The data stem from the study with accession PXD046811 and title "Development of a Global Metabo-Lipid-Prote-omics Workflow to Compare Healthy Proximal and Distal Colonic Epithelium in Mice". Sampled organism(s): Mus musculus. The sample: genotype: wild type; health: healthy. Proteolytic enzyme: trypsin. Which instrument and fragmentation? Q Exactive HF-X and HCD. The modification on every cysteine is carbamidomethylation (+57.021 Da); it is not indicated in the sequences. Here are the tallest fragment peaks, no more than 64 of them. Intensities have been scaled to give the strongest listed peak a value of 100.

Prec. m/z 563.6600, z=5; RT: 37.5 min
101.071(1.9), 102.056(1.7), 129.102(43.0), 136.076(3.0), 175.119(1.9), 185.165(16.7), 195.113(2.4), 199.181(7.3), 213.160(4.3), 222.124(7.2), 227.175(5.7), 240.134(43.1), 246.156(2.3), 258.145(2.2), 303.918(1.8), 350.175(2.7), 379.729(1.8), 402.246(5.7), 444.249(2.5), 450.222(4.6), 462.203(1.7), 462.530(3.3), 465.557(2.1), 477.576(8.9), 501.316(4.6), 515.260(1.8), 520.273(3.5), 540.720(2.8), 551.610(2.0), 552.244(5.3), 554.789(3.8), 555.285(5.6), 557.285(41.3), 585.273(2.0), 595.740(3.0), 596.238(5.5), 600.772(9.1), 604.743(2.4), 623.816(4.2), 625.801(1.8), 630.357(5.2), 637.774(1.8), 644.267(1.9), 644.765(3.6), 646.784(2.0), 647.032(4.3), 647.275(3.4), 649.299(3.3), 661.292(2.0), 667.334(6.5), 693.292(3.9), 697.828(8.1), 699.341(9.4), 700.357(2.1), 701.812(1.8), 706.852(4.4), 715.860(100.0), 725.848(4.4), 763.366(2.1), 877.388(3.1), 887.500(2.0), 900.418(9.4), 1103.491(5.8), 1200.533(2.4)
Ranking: {"VIQWCTHHKDDPPPPEDDENKEK": "90%"}
Modified residues: only the fixed ones; Formula: C121H180N34O42S; Calculated monoisotopic mass: 2813.2715 Da; Precursor mass error: -2.8 ppm; Matched intensity: 24%; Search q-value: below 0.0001; Source protein: S-phase kinase-associated protein 1 (Skp1, Q9WTX5); Residues: 58-80; Species: Mus musculus; Order taken from the database: V1-I2, Q3-D11, P15-E16, D17-K23
Peak assignments: 877.388 (y7), 1103.491 (y9), 552.244 (y9^2), 1200.533 (y10), 600.772 (y10^2), 649.299 (y11^2), 697.828 (y12^2), 465.557 (y12^3), 213.160 (b2), 129.102 (y1-H2O), 258.145 (y2-H2O), 701.812 (b11-H2O^2), 185.165 (a2), 101.071 (immonium Q), 102.056 (immonium E)
Likely interfering peptide: EKPSTEEEKEVGGLR [z=3] - 175.119 (y1), 402.246 (y4), 501.316 (y5), 630.357 (y6), 887.500 (y8)